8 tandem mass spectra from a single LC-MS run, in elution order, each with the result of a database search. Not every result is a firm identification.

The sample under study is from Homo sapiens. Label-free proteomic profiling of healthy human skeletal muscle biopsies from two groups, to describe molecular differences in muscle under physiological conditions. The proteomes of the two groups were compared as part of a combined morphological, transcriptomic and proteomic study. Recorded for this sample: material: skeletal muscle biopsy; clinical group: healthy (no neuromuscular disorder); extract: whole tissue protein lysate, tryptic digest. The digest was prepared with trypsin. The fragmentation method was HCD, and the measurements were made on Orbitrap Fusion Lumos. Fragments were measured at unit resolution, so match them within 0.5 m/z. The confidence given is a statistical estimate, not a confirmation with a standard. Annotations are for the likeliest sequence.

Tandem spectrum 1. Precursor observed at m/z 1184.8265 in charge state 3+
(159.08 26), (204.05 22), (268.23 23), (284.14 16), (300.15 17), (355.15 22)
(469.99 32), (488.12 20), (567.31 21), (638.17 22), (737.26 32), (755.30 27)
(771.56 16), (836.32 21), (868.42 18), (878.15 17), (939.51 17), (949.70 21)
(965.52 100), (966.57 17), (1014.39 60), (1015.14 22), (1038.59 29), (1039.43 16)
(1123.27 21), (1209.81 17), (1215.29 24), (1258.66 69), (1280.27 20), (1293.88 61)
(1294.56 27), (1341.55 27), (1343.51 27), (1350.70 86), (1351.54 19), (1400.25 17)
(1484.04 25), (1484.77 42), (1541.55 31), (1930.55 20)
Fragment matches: y_8 or y_17-H3PO4^2+ 965.52 | y_25-H3PO4^2+ or b_25-NH3^2+ 1350.70 | y_23-H3PO4^2+ 1258.66 | y_17^2+ 1014.39 | y_27^2+ 1484.77 | b_4-H2O or b_9^2+ 469.99 | b_7-H2O 737.26 | y_29-H3PO4^2+ 1541.55 | y_24^2+ 1343.51 | b_7 755.30 | b_24^2+ 1294.56 | imm. W 159.08 | y_22-H3PO4^2+ 1215.29 | b_3-H2O 355.15 | b_6-H2O 638.17 | y_7 836.32 | b_5-H2O 567.31 | b_4 488.12 | y_11 1280.27 | y_16 1930.55 | b_8 868.42 | b_9 939.51
Peptide: EGWDPAVLASEGLEAPPS(+79.97)EKEEGEEGEEEC(+57.02)GR
Probability correct: 80%

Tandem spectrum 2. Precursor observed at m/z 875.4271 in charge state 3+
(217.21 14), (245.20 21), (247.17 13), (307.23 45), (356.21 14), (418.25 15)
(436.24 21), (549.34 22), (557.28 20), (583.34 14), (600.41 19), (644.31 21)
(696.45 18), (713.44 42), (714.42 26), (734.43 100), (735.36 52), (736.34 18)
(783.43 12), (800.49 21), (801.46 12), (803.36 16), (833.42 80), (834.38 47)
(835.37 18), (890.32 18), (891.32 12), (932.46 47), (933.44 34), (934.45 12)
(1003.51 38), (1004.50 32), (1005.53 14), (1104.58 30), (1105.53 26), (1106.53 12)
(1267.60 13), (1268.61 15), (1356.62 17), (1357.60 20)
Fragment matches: y_6 734.43 | y_7 833.42 | y_6 iso1 735.36 | y_8 932.46 | y_7 iso1 834.38 | y_2 307.23 | b_6 713.44 | y_9 1003.51 | y_8 iso1 933.44 | y_10 1104.58 | y_10 iso1 1105.53 | y_4 549.34 | y_3 436.24 | b_7 800.49 | b_2 245.20 | b_5 600.41 | b_6-NH3 696.45 | b_13 1356.62 | y_3-H2O 418.25 | b_5-NH3 583.34 | a_2 217.21 | y_11 1267.60 | b_7 iso1 801.46 | b_7-NH3 783.43
Peptide: LMLQNISPSDAGEYTAVVGQLEC(+57.02)K isolated at M+1
Probability correct: 45%
Other possibilities: LMLQNISPSDAGEYTAVVGQ(+0.98)LEC(+57.02)K (25%)

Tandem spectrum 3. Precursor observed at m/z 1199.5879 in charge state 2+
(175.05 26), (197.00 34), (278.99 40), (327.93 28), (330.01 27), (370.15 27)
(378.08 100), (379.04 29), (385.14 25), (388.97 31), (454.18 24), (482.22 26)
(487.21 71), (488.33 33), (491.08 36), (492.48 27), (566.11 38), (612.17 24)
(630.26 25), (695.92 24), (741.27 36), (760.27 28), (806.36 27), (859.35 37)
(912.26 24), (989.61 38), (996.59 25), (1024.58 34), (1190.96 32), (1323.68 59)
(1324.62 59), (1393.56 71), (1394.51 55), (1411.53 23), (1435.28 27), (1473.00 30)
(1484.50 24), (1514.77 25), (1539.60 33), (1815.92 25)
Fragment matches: b_3 378.08 | y_13 1393.56 | y_13 iso1 1394.51 | b_2 278.99 | y_5 566.11 | b_7-H2O 859.35 | b_4 491.08 | precursor-H2O^2+ 1190.96 | b_3 iso1 379.04 | y_3 370.15 | b_16-NH3 1815.92
Peptide: DYVIVTWKPPNTTTESPVMGY
Probability correct: 90%

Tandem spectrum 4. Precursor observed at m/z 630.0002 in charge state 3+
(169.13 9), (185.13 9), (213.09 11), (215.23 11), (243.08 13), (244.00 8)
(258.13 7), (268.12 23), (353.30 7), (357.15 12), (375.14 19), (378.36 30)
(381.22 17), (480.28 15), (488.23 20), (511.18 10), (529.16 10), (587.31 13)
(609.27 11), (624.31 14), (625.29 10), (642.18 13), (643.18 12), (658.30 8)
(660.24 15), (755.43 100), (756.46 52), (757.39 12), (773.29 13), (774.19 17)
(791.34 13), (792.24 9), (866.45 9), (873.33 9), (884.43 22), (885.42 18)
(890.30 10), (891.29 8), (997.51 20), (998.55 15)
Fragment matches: y_7 755.43 | y_7 iso1 756.46 | y_7^2+ 378.36 | y_8 884.43 | y_9 997.51 | y_4 488.23 | y_3 375.14 | b_7-NH3 774.19 | b_6 660.24 | y_9 iso1 998.55 | b_7-H2O 773.29 | b_7 791.34 | y_5 587.31 | b_6-H2O 642.18 | y_3-H2O or b_3-H2O 357.15 | b_8 890.30 | b_5-H2O 529.16 | b_8-NH3 873.33 | y_8-H2O 866.45 | y_6 658.30 | y_2-H2O 258.13
Peptide: ENMATLMVLEPAVIVEK isolated at M+1
Probability correct: 80%
Other possibilities: EN(+0.98)MATLMVLEPAVIVEK (5%)
Either deamidation, or the instrument picked a heavier isotope.

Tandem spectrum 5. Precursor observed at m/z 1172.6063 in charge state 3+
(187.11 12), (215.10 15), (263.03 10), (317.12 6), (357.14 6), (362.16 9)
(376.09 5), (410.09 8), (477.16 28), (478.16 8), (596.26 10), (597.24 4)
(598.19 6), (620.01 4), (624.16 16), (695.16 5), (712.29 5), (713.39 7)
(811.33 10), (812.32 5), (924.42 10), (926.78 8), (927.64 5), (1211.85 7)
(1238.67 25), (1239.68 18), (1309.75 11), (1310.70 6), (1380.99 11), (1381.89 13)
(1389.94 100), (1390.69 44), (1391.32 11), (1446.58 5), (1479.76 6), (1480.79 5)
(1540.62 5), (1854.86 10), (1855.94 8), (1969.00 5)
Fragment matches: y_27^2+ 1389.94 | b_4 477.16 | y_12 1238.67 | y_12 iso1 1239.68 | b_5 624.16 | b_2 215.10 | a_2 187.11 | y_13 1309.75 | y_27-H2O^2+ 1380.99 | y_18 1854.86 | a_5 596.26 | b_3 362.16 | b_4 iso1 478.16 | y_18 iso1 1855.94 | y_7 713.39 | y_23^2+ 1211.85 | y_13 iso1 1310.70 | y_15 1479.76 | y_7^2+ 357.14 | y_15 iso1 1480.79 | y_28^2+ 1446.58 | y_12^2+ 620.01
Peptide: DVFDFIPGSDQLNVISC(+57.02)QGLAPSQGRPGLSLVK isolated at M+1
Probability correct: 75%

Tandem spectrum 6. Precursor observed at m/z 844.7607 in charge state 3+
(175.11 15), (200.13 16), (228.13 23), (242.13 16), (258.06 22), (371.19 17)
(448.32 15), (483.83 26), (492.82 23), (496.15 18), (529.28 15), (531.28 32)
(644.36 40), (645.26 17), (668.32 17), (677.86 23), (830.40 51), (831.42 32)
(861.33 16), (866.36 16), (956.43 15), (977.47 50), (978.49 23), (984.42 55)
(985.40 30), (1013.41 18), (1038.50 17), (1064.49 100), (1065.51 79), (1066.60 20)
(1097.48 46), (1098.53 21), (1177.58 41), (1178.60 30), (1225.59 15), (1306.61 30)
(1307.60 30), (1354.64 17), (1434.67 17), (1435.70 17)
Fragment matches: y_8 1064.49 | y_8 iso1 1065.51 | b_10 984.42 | y_6 830.40 | y_7 977.47 | b_11 1097.48 | y_9 1177.58 | y_5 644.36 | y_6 iso1 831.42 | y_4 531.28 | y_9 iso1 1178.60 | b_10 iso1 985.40 | y_10 1306.61 | y_10 iso1 1307.60 | b_13^2+ 677.86 | y_7 iso1 978.49 | b_10^2+ 492.82 | b_11 iso1 1098.53 | b_6 668.32 | y_11 1434.67 | y_5 iso1 645.26 | b_13 1354.64 | y_11 iso1 1435.70 | a_10 956.43 | b_9-H2O^2+ 448.32 | y_1 175.11 | b_12 1225.59
Peptide: LDRDPASGTALQEISFWLNLER isolated at M+1
Probability correct: 70%

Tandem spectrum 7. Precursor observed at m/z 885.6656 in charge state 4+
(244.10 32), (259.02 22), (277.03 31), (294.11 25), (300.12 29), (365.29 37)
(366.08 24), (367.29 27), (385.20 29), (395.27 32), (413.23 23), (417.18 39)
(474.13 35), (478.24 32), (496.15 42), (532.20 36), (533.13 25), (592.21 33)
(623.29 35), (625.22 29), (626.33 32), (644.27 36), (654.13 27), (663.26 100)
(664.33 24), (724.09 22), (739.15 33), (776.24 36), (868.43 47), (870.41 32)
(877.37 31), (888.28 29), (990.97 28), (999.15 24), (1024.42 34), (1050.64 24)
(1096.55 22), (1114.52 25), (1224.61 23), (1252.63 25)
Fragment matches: y_5 663.26 | y_3 417.18 | y_4 532.20 | y_6 776.24 | y_8 1024.42 | y_7 877.37 | b_10-NH3 888.28 | y_16-NH3^2+ or y_16-H2O^2+ 990.97 | y_18^2+ 1114.52 | y_5 iso1 664.33 | y_10 1224.61
Peptide: AGGANSNVFSMFEQTQIQEFKEAFTIMDQNR isolated at M+1
Probability correct: 35%
Other possibilities: AGGANSNVFSMFEQTQ(+0.98)IQEFKEAFTIMDQNR (20%); AGGANSNVFSMFEQTQIQ(+0.98)EFKEAFTIMDQNR (20%); AGGANSNVFSMFEQ(+0.98)TQIQEFKEAFTIMDQNR (10%)
Either deamidation, or the instrument picked a heavier isotope.

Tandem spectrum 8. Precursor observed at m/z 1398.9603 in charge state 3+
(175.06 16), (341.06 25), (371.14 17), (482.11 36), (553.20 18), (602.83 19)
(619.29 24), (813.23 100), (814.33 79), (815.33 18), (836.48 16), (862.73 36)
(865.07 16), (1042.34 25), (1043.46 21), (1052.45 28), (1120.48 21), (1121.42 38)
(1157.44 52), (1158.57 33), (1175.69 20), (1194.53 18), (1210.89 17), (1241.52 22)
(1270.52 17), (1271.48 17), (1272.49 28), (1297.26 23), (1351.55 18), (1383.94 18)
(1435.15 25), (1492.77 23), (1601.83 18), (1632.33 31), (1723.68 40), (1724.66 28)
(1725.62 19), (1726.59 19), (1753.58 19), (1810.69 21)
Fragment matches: y_6 813.23 | y_9 1157.44 | y_14 1723.68 | y_3 482.11 | y_14^2+ 862.73 | y_9 iso1 1158.57 | y_14 iso1 1724.66 | y_8 1042.34 | b_10 1120.48 | y_15 1810.69 | y_8 iso1 1043.46 | y_10 1270.52 | y_1 175.06
Peptide: AEAAMEFLQELNSDVSGSFVEESPENLLDNDPSFFC(+57.02)R isolated at M+1
Probability correct: 80%